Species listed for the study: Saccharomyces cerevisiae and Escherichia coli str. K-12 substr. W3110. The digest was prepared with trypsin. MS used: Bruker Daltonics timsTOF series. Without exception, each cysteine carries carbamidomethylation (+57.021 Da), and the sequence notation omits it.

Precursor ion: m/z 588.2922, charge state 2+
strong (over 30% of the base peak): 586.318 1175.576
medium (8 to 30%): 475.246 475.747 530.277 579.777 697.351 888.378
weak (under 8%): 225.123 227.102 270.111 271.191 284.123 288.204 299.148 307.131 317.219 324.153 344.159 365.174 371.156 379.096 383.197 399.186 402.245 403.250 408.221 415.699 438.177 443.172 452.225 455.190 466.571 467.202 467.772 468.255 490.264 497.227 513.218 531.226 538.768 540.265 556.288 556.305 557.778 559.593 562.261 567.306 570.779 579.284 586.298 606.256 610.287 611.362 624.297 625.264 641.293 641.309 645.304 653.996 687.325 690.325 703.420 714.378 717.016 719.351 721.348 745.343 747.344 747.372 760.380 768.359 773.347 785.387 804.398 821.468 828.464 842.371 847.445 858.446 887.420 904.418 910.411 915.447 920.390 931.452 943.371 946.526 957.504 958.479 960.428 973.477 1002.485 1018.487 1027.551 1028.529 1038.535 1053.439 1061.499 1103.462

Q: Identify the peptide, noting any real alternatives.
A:
#1 PEFRDENIR (95%)

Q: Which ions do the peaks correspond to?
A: {"y2+": 288.20, "y3+": 402.25, "y7++": 475.25, "b2+": 227.10, "b4+": 530.28, "b5+": 645.30, "b7+": 888.38, "y6-NH3+": 785.39, "y8-NH3+": 1061.50, "p-H2O++": 579.28, "p-NH3++": 579.78, "p+": 1175.58}

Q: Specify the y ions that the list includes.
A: y2, y3 and y7.